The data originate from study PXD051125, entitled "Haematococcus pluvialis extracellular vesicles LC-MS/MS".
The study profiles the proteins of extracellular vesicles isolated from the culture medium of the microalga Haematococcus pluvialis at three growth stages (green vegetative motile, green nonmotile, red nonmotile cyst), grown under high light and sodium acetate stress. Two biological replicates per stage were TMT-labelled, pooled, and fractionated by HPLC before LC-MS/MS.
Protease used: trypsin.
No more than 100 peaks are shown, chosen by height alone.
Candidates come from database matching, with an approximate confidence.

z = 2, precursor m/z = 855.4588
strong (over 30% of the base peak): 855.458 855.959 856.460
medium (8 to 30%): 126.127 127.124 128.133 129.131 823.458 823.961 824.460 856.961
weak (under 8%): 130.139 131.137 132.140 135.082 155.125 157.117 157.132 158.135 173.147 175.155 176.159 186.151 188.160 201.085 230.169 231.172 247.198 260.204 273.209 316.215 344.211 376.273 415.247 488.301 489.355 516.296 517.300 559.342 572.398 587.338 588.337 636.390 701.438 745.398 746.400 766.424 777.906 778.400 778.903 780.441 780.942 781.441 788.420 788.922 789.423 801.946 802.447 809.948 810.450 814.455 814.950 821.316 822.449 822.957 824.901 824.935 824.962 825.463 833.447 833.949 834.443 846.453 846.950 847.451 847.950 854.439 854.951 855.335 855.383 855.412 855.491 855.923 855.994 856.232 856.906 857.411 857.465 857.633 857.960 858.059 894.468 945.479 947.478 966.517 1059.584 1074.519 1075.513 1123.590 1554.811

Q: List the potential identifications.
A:
  [TMT6plex]-NATAGTAEEM[Oxidation]LK[TMT6plex] (confident)

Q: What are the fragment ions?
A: 126.127 [reporter ion], 127.124 [reporter ion], 128.133 [reporter ion], 129.131 [reporter ion], 130.139 [reporter ion], 131.137 [reporter ion], 132.140 [reporter ion 13C], 230.169 [intact tag], 231.172 [intact tag 13C], 316.215 [a1], 344.211 [b1], 376.273 [y1], 415.247 [b2], 488.301 [a3], 489.355 [y2], 516.296 [b3], 517.300 [b3 13C], 587.338 [b4], 588.337 [b4 13C], 636.390 [y3], 701.438 [y4-CH4SO], 745.398 [b6], 746.400 [b6 13C], 823.458 [precursor-CH4SO^2], 823.961 [precursor-CH4SO^2 13C], 824.460 [precursor-CH4SO^2 13C2], 824.962 [precursor-CH4SO^2 13C3], 846.453 [precursor-H2O^2], 846.950 [precursor-NH3^2], 847.451 [precursor-NH3^2 13C], 847.950 [precursor-NH3^2 13C2], 855.458 [precursor^2], 855.959 [precursor^2 13C], 856.460 [precursor^2 13C2], 856.961 [precursor^2 13C3], 894.468 [y5], 945.479 [b8], 1059.584 [y8-CH4SO], 1074.519 [b9], 1075.513 [b9 13C], 1123.590 [y8]